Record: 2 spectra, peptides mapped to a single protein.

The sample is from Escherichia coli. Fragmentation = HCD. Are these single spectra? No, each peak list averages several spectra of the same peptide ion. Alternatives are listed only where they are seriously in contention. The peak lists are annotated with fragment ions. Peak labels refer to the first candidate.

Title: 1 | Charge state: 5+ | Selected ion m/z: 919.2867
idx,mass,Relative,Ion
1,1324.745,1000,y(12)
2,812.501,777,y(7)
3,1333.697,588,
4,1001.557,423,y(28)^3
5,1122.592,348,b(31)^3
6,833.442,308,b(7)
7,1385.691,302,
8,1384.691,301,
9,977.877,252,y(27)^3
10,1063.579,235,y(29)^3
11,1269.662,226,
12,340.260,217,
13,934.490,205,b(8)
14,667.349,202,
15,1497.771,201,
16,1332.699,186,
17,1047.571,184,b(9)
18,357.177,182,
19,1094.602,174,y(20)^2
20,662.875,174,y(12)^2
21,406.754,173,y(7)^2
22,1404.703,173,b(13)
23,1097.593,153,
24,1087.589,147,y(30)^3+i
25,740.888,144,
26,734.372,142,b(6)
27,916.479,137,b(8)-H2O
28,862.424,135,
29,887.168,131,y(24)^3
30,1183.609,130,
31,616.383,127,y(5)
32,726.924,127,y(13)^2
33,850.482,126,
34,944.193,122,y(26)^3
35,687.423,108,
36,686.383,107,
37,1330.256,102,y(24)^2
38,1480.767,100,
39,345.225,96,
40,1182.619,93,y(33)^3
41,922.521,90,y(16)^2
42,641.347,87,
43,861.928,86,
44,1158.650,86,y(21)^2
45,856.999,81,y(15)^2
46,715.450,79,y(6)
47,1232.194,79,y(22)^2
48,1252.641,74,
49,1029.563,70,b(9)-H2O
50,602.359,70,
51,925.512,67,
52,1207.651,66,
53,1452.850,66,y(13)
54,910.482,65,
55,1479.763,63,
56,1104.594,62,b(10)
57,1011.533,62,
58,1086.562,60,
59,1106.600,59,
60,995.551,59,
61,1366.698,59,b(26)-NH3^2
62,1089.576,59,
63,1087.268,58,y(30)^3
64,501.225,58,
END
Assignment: FKETDLVTIGNDAWATGNPVFKGSSLMFLKPGMQVPVSQLIR
ID confidence: confident, 99%

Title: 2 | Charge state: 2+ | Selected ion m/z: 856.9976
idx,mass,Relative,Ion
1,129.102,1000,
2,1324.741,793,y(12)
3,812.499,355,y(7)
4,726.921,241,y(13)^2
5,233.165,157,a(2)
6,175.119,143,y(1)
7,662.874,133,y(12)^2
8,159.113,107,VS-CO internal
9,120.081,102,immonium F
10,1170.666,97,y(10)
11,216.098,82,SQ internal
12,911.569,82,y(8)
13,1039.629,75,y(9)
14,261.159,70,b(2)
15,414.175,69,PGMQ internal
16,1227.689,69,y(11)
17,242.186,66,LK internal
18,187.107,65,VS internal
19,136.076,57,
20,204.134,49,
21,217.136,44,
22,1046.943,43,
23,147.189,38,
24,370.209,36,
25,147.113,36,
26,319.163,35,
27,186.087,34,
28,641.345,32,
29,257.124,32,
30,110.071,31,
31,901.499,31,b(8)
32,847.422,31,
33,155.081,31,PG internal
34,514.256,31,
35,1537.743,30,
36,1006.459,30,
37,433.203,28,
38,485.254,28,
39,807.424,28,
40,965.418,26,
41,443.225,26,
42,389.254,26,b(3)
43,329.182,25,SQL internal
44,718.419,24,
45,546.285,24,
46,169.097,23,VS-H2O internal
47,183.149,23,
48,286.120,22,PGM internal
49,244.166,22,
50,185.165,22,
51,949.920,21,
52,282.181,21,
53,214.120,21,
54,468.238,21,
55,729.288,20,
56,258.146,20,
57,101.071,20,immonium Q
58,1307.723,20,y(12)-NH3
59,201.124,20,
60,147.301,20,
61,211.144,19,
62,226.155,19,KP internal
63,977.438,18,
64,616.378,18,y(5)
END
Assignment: FLKPGMQVPVSQLIR
ID confidence: confident, 99%

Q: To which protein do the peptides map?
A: D-alanyl-D-alanine carboxypeptidase DacA (dacA, P0AEB2).

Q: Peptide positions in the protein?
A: FKETDLVTIGNDAWATGNPVFKGSSLMFLKPGMQVPVSQLIR (92-133), FLKPGMQVPVSQLIR (119-133).

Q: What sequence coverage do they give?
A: Of 403 residues, they cover 42 (10%).